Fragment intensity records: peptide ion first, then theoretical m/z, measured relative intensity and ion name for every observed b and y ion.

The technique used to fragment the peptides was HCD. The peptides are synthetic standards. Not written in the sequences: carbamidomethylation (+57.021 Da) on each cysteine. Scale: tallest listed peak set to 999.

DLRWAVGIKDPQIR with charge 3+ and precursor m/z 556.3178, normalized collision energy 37
175.119   80 "y1"
257.161   50 "y4++"
288.203   20 "y2"
321.672   10 "b5++"
378.722   60 "y6++"
385.219   40 "b3"
416.262   30 "y3"
463.775   10 "y8++"
513.314   999 "y4"
520.306   40 "b9++"
571.299   20 "b4"
577.819   70 "b10++"
628.341   160 "y5"
642.336   130 "b5"
741.404   60 "b6"
756.436   110 "y6"
798.426   270 "b7"
869.520   10 "y7"
911.510   80 "b8"
926.542   40 "y8"

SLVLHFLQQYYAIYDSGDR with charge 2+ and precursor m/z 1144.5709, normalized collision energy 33
175.119   330 "y1"
201.123   453 "b2"
300.192   721 "b3"
347.167   51 "y3"
413.276   134 "b4"
434.199   999 "y4"
549.226   165 "y5"
550.335   700 "b5"
697.403   711 "b6"
712.290   391 "y6"
810.487   299 "b7"
825.374   185 "y7"
896.411   278 "y8"
994.979   113 "y16++"
1044.513   51 "y17++"
1059.474   319 "y9"
1066.604   155 "b9"
1222.537   319 "y10"
1229.668   103 "b10"
1350.596   268 "y11"
1392.731   41 "b11"
1463.768   62 "b12"
1478.655   299 "y12"
1576.852   41 "b13"
1591.739   330 "y13"
1738.807   216 "y14"
1875.866   51 "y15"

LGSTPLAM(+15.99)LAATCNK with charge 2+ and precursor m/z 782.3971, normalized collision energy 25
147.113   20 "y1"
171.113   60 "b2"
258.145   40 "b3"
261.156   30 "y2"
359.193   110 "b4"
421.186   70 "y3"
522.234   140 "y4"
569.329   40 "b6"
593.271   180 "y5"
603.305   999 "y11++"
640.366   30 "b7"
653.828   170 "y12++"
664.308   150 "y6"
697.344   60 "y13++"
725.855   40 "y14++"
777.392   120 "y7"
787.402   30 "b8"
900.486   40 "b9"
924.428   190 "y8"
971.523   50 "b10"
995.465   210 "y9"
1042.560   40 "b11"
1108.549   50 "y10"
1143.608   10 "b12"
1205.602   669 "y11"
1306.649   20 "y12"

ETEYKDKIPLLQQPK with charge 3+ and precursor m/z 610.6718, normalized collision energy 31
147.113   150 "y1"
231.098   50 "b2"
244.166   150 "y2"
360.140   40 "b3"
372.224   100 "y3"
412.255   999 "y7++"
468.797   40 "y8++"
500.283   110 "y4"
504.256   100 "b8++"
552.782   20 "b9++"
613.367   380 "y5"
654.406   40 "y11++"
726.451   230 "y6"
735.938   70 "y12++"
766.325   60 "b6"
800.459   70 "y13++"
823.504   969 "y7"
894.420   160 "b7"
936.588   30 "y8"
1007.504   150 "b8"

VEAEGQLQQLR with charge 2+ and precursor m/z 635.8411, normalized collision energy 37
175.119   270 "y1"
229.118   909 "b2"
288.203   150 "y2"
300.155   210 "b3"
416.262   190 "y3"
429.198   20 "b4"
544.320   420 "y4"
657.404   490 "y5"
785.463   180 "y6"
842.484   999 "y7"
971.527   470 "y8"
1042.564   999 "y9"
1171.607   150 "y10"

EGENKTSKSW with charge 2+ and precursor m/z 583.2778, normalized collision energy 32
187.071   230 "b2"
205.097   779 "y1"
292.129   999 "y2"
420.224   220 "y3"
437.717   140 "b8++"
481.233   360 "b9++"
507.256   200 "y4"
518.757   270 "y9++"
558.252   130 "b5"
608.304   360 "y5"
659.299   200 "b6"
736.399   240 "y6"
746.332   100 "b7"
850.442   250 "y7"
874.427   230 "b8"
961.458   210 "b9"
979.484   140 "y8"

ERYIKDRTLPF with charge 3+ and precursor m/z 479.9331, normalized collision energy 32
166.086   20 "y1"
263.139   629 "y2"
286.151   70 "b2"
403.214   20 "b6++"
449.214   100 "b3"
481.264   100 "b7++"
531.788   340 "b8++"
562.298   90 "b4"
588.330   999 "b9++"
633.372   40 "y5"
636.857   10 "b10++"
690.393   20 "b5"
748.399   120 "y6"
805.420   60 "b6"
876.494   40 "y7"